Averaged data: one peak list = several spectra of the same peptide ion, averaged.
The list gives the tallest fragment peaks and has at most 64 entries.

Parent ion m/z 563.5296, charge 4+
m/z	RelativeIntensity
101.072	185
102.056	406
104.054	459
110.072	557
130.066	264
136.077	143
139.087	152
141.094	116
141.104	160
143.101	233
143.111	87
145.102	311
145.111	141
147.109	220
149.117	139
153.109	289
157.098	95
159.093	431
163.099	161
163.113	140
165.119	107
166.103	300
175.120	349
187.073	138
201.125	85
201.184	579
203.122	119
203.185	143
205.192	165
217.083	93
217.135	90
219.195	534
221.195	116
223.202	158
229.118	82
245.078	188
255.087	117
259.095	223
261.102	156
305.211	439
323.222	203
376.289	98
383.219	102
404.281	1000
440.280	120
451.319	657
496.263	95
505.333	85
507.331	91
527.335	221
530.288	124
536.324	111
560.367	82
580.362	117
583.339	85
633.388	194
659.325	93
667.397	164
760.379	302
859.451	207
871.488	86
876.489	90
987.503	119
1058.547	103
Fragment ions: 175.120 -> y1 +R, 383.219 -> y3 +AH, 530.288 -> y4 +F, 659.325 -> y5 +E, 760.379 -> y6 +T, 859.451 -> y7 +V, 987.503 -> y8 +Q, 1058.547 -> y9 +A, 404.281 -> b1 +[iTRAQ8plex]-V, 376.289 -> a1, 507.331 -> a2, 101.072 -> imm(Q), 102.056 -> imm(E), 104.054 -> imm(M), 110.072 -> imm(H), 305.211 -> whole tag
What it could be:
- [iTRAQ8plex]-VMVEGEDEAQVTEFAHR [high]
Molecular formula: C89[13C]7H151N26[15N]O33S | Calculated mass: 2250.0894 Da | Explained intensity: 35% | Protein match: Phosphoglucosamine mutase (glmM, P31120) | Position in protein: 421-437 | Organism: Escherichia coli

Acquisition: Species: Escherichia coli. Fragmentation type: HCD.